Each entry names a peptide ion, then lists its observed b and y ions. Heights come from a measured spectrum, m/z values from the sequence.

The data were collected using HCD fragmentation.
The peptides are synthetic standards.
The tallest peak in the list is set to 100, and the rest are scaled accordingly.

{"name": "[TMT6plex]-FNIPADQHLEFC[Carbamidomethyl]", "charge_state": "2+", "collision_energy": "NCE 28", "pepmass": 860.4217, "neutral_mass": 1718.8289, "mz_values": [1265.684, 1152.600, 1116.478, 1015.541, 887.482, 833.361, 772.456, 771.401, 705.302, 697.867, 633.346, 604.366, 576.804, 568.244, 491.282, 455.159, 377.239, 326.117, 179.048], "intensity_values": [2, 5, 7, 23, 22, 4, 2, 36, 6, 100, 37, 21, 54, 1, 5, 1, 2, 6, 4], "annotation": ["b9", "b8", "y9", "b7", "b6", "y6", "b5", "b11^2+", "y5", "b10^2+", "b9^2+", "b3", "b8^2+", "y4", "b2", "y3", "b1", "y2", "y1"]}

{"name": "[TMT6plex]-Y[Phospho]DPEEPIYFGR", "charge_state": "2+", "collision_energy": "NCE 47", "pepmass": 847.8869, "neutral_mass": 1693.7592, "mz_values": [1107.547, 1040.417, 1010.494, 943.365, 881.452, 814.322, 752.409, 685.280, 655.356, 588.227, 542.272, 473.200, 379.209, 232.140, 175.119], "intensity_values": [22, 2, 1, 20, 7, 19, 33, 9, 2, 100, 12, 30, 15, 19, 42], "annotation": ["y9", "b6", "y8", "b5", "y7", "b4", "y6", "b3", "y5", "b2", "y4", "b1", "y3", "y2", "y1"]}

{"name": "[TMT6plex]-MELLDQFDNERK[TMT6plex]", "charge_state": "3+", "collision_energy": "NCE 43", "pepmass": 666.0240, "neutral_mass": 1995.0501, "mz_values": [1464.688, 1393.727, 1280.643, 1221.602, 1165.616, 1106.575, 1037.558, 959.507, 890.489, 831.448, 818.431, 810.898, 775.462, 753.909, 716.421, 697.367, 640.825, 603.337, 583.312, 532.377, 519.282, 490.253, 445.748, 388.235, 376.276, 361.211, 331.213, 266.692], "intensity_values": [2, 4, 8, 9, 6, 2, 4, 18, 7, 76, 11, 2, 14, 14, 31, 9, 10, 80, 73, 8, 6, 83, 6, 100, 53, 34, 4, 24], "annotation": ["b10", "y9", "y8", "b8", "y7", "b7", "y6", "b6", "y5", "b5", "y11^2+", "b11^2+", "y4", "y10^2+", "b4", "y9^2+", "y8^2+", "b3", "y7^2+", "y2", "y6^2+", "b2", "y5^2+", "y4^2+", "y1", "b1", "y3^2+", "y2^2+"]}

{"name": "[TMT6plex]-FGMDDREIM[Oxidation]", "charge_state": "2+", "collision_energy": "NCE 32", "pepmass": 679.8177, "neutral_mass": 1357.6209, "mz_values": [982.397, 795.354, 680.328, 679.308, 597.295, 565.301, 564.281, 540.753, 476.231, 434.260, 377.239, 279.137, 166.053], "intensity_values": [4, 13, 100, 14, 13, 5, 5, 17, 8, 2, 5, 3, 7], "annotation": ["y8", "b5", "b4", "y5", "b8^2+", "b3", "y4", "b7^2+", "b6^2+", "b2", "b1", "y2", "y1"]}

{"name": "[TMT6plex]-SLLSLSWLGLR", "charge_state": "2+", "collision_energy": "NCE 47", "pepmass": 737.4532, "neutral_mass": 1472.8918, "mz_values": [1157.704, 1044.620, 1016.598, 931.536, 844.504, 830.518, 743.486, 731.420, 644.388, 630.402, 543.370, 458.309, 430.286, 345.224, 317.202, 288.203, 175.119], "intensity_values": [5, 8, 4, 14, 9, 43, 36, 11, 11, 80, 56, 12, 70, 19, 99, 12, 100], "annotation": ["y10", "y9", "b7", "y8", "y7", "b6", "b5", "y6", "y5", "b4", "b3", "y4", "b2", "y3", "b1", "y2", "y1"]}

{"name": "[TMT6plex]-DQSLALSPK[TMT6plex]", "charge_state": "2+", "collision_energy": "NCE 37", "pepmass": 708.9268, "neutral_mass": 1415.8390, "mz_values": [1072.656, 944.525, 857.493, 744.409, 560.361, 560.288, 473.328, 473.256, 376.276, 345.197], "intensity_values": [6, 37, 43, 61, 39, 31, 100, 22, 23, 44], "annotation": ["y8", "b7", "b6", "b5", "y3", "b3", "y2", "b2", "y1", "b1"]}

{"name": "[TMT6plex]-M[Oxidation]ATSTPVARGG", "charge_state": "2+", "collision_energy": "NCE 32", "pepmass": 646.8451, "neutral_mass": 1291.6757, "mz_values": [916.485, 845.448, 744.400, 737.370, 580.818, 556.320, 377.206], "intensity_values": [100, 50, 50, 50, 25, 50, 25], "annotation": ["y10", "y9", "y8", "b5", "b9^2+", "y6", "b1"]}

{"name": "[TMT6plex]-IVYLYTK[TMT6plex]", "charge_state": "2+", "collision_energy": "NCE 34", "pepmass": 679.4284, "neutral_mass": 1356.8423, "mz_values": [1015.603, 982.581, 916.534, 881.533, 753.471, 718.470, 640.387, 605.386, 477.323, 442.323, 376.276, 343.254], "intensity_values": [50, 7, 49, 15, 34, 38, 55, 50, 34, 70, 31, 100], "annotation": ["y6", "b6", "y5", "b5", "y4", "b4", "y3", "b3", "y2", "b2", "y1", "b1"]}

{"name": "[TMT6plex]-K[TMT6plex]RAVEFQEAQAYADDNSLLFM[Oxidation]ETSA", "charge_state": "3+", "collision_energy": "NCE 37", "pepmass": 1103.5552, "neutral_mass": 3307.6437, "mz_values": [1517.884, 1446.847, 1378.226, 1317.804, 1304.692, 1248.150, 1191.608, 1189.746, 1148.092, 1091.071, 1042.677, 1033.557, 976.044, 940.525, 913.635, 858.994, 823.475, 759.446, 743.529, 723.927, 701.281, 659.406, 595.377, 587.428, 554.213, 521.842, 457.321, 407.177, 372.268, 278.135, 177.087], "intensity_values": [3, 4, 2, 3, 8, 16, 33, 3, 29, 49, 7, 45, 26, 51, 2, 98, 100, 37, 4, 42, 1, 17, 4, 4, 4, 10, 3, 1, 2, 3, 11], "annotation": ["b9", "b8", "b20^2+", "b7", "b19^2+", "b18^2+", "b17^2+", "b6", "b16^2+", "b15^2+", "b5", "b14^2+", "b13^2+", "b12^2+", "b4", "b11^2+", "b10^2+", "b9^2+", "b2", "b8^2+", "y6", "b7^2+", "b6^2+", "b1", "y5", "b5^2+", "b4^2+", "y4", "b2^2+", "y3", "y2"]}

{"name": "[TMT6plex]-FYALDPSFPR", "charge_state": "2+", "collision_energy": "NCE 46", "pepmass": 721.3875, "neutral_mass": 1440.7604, "mz_values": [839.450, 724.423, 611.339, 603.325, 540.302, 506.272, 419.240, 377.239, 272.172, 175.119], "intensity_values": [28, 8, 34, 100, 36, 4, 5, 43, 25, 20], "annotation": ["b5", "b4", "b3", "y5", "b2", "y4", "y3", "b1", "y2", "y1"]}

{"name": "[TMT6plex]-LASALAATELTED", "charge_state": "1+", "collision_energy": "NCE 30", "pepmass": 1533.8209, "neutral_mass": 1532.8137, "mz_values": [1400.783, 1271.741, 1170.693, 1057.609, 928.567, 827.519, 756.482, 685.445, 572.361, 501.323, 414.291, 343.254], "intensity_values": [7, 16, 40, 60, 49, 73, 100, 90, 58, 32, 29, 18], "annotation": ["b12", "b11", "b10", "b9", "b8", "b7", "b6", "b5", "b4", "b3", "b2", "b1"]}

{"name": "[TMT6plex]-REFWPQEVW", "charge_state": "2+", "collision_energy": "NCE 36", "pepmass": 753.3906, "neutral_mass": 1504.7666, "mz_values": [1301.684, 1202.616, 1073.573, 945.514, 848.462, 662.382, 658.320, 651.346, 601.811, 537.290, 515.314, 473.261, 424.734, 386.271, 304.166, 205.097], "intensity_values": [3, 26, 12, 2, 27, 11, 5, 15, 100, 62, 6, 18, 11, 6, 6, 19], "annotation": ["b8", "b7", "b6", "b5", "b4", "b3", "y5", "b8^2+", "b7^2+", "b6^2+", "b2", "b5^2+", "b4^2+", "b1", "y2", "y1"]}

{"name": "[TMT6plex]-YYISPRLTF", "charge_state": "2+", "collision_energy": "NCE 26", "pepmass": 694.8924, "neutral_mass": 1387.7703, "mz_values": [996.551, 833.488, 756.413, 720.404, 669.381, 633.372, 612.353, 561.829, 556.297, 505.287, 393.234, 267.134, 166.086], "intensity_values": [100, 49, 73, 45, 54, 24, 67, 13, 36, 73, 65, 24, 8], "annotation": ["y8", "y7", "b4", "y6", "b3", "y5", "b8^2+", "b7^2+", "b2", "b6^2+", "b1", "y2", "y1"]}

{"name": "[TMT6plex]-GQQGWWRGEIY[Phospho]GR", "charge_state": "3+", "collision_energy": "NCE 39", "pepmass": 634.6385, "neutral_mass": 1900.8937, "mz_values": [972.489, 864.398, 835.888, 786.410, 774.318, 717.297, 714.373, 680.303, 657.831, 651.793, 600.330, 593.309, 588.254, 564.799, 558.753, 543.309, 475.170, 465.713, 415.250, 287.192, 232.140, 175.119], "intensity_values": [5, 23, 13, 49, 87, 5, 40, 12, 100, 4, 78, 7, 36, 32, 8, 26, 22, 9, 22, 14, 12, 38], "annotation": ["b6", "b12^2+", "b11^2+", "b5", "y6", "y5", "b10^2+", "y10^2+", "b9^2+", "y9^2+", "b4", "b8^2+", "y4", "b7^2+", "y8^2+", "b3", "y3", "y7^2+", "b2", "b1", "y2", "y1"]}